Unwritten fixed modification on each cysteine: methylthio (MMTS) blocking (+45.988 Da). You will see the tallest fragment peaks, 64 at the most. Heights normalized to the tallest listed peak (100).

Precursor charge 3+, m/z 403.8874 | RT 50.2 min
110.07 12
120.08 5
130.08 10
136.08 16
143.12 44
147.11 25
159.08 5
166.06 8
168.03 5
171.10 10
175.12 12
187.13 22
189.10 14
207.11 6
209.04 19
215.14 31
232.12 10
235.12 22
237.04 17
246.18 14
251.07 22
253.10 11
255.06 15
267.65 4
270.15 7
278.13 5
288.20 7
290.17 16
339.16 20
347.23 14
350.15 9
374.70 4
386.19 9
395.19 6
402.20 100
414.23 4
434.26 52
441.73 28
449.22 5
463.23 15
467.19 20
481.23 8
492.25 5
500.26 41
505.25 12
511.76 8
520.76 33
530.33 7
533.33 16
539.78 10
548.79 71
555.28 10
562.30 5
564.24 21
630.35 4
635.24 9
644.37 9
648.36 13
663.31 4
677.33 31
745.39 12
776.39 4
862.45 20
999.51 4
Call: LPHDVDVSTVK
Match confidence: confident, 99%
Modifications: none | Molecular formula: C53H88N14O18 | Monoisotopic mass: 1208.6401 Da | Mass error: +0.2 ppm | Protein: SHSP domain-containing protein (HPBE_LOCUS15379, A0A183G281) | Protein positions: 85-95 | Observed mass: 1208.640 Da | Order taken from the database: none
Fragment annotation:
110.07 12 imm(H)
120.08 5 ?
130.08 10 ?
136.08 16 ?
143.12 44 ?
147.11 25 y1+
159.08 5 ?
166.06 8 ?
168.03 5 ?
171.10 10 ?
175.12 12 ?
187.13 22 ?
189.10 14 ?
207.11 6 ?
209.04 19 ?
215.14 31 ?
232.12 10 b4++
235.12 22 ?
237.04 17 ?
246.18 14 y2+
251.07 22 ?
253.10 11 ?
255.06 15 ?
267.65 4 ?
270.15 7 ?
278.13 5 ?
288.20 7 ?
290.17 16 ?
339.16 20 b6++
347.23 14 y3+
350.15 9 internal PHD
374.70 4 ?
386.19 9 ?
395.19 6 ?
402.20 100 ?
414.23 4 ?
434.26 52 y4+
441.73 28 ?
449.22 5 internal PHDV
463.23 15 b4+
467.19 20 internal HDVD
481.23 8 ?
492.25 5 ?
500.26 41 y9++
505.25 12 ?
511.76 8 ?
520.76 33 ?
530.33 7 ?
533.33 16 y5+
539.78 10 y10-H2O++
548.79 71 y10++
555.28 10 ?
562.30 5 b5+
564.24 21 internal PHDVD
630.35 4 y6-H2O+
635.24 9 ?
644.37 9 ?
648.36 13 y6+
663.31 4 internal PHDVDV
677.33 31 b6+
745.39 12 ?
776.39 4 b7+
862.45 20 y8+
999.51 4 y9+

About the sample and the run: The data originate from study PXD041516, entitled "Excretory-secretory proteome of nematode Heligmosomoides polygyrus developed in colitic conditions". Material from Heligmosomoides polygyrus bakeri was analysed. The study compares the excretory-secretory proteins of Heligmosomoides polygyrus bakeri fourth-stage larvae, males and females, that developed in mice with dextran sulphate sodium-induced colitis or in untreated control mice. Larvae were collected six days after infection, cultured by sex, and their secreted proteins identified by LC-MS/MS. Sample conditions: material: excretory-secretory products; time: L4 stage (6 days post infection). The proteins had been digested by trypsin. Spectrometer: LTQ Orbitrap Elite.